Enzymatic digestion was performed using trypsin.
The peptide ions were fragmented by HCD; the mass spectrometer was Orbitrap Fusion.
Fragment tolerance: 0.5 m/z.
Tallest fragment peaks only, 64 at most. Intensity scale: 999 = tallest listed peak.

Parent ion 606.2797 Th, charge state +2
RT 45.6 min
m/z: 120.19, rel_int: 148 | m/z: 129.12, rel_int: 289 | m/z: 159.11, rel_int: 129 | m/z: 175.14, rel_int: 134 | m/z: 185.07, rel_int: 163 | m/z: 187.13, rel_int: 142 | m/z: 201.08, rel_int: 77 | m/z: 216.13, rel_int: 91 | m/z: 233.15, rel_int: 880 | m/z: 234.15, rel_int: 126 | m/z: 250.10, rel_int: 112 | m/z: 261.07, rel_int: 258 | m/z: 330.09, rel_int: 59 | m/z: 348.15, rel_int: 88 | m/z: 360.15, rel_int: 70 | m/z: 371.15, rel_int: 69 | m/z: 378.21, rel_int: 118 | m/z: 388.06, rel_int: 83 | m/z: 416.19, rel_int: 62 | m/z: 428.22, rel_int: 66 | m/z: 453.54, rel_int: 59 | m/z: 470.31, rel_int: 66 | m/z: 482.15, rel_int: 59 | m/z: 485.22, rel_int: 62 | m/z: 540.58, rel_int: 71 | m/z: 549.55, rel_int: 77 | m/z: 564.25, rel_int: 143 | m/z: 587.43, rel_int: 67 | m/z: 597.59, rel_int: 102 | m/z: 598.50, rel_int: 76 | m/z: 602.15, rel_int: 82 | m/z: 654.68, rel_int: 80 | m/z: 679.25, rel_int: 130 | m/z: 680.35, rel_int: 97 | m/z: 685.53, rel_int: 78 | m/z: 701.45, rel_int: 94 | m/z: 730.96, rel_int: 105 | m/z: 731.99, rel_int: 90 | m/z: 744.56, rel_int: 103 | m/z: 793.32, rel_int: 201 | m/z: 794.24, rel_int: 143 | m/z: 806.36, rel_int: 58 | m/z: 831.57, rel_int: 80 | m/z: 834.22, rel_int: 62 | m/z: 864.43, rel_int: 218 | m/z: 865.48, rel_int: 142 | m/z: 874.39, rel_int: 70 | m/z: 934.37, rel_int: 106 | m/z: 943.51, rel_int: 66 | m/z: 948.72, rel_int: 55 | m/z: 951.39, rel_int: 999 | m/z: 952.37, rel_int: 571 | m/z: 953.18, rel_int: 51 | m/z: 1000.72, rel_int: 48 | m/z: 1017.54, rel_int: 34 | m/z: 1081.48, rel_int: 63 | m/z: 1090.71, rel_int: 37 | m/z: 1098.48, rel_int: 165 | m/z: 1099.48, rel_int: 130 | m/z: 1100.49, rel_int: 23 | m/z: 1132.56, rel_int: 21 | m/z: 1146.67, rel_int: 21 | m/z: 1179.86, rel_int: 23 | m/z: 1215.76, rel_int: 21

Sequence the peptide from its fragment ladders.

The precursor m/z of 606.2797 at charge 2+ translates to a neutral mass of 1210.545 Da.

The y series is read from the C-terminus and starts from water plus a proton (19.018):
y2 250.10: +231.08 = possibly C + K/Q (order not shown)
y3 378.21: +128.11 = K/Q
y4 564.25: +186.04 = W
y5 679.25: +115.00 = D
y6 793.32: +114.07 = N
y7 864.43: +71.11 = A
y8 951.39: +86.96 = S
y9 1098.48: +147.09 = F
Mass difference, last y ion to MH+: 113.07 = L/I

b fragments, read from the N-terminus, starting with one proton (1.007):
b2 261.07: +260.06 = possibly E + M, or F + L/I, or L/I + M(+15.99), or P + Y (order not shown)
b3 348.15: +87.08 = S
b? 834.22: +486.07 = a gap, not read here
From the last b ion up to MH+ less water: 359.32 = a gap, not read here

From these steps alone: LFSANDW(K/Q){231.08}. Any L could be I.

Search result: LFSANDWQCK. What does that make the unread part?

- CK: calculated 231.104, observed 231.08
Its calculated mass is 1210.544 Da, and the precursor gives 1210.545.

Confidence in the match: 99%
Peak labels: 951.39 (y8), 233.15 (a2), 952.37 (y8 13C), 129.12 (y1-H2O), 261.07 (b2), 864.43 (y7), 793.32 (y6), 1098.48 (y9), 120.19 (immonium F), 564.25 (y4), 865.48 (y7 13C), 1099.48 (y9 13C), 679.25 (y5), 159.11 (immonium W), 378.21 (y3), 250.10 (y2), 934.37 (y8-NH3), 597.59 (parent-H2O++), 348.15 (b3), 360.15 (y3-H2O), 1081.48 (y9-NH3), 834.22 (b7), 330.09 (b3-H2O), 806.36 (a7)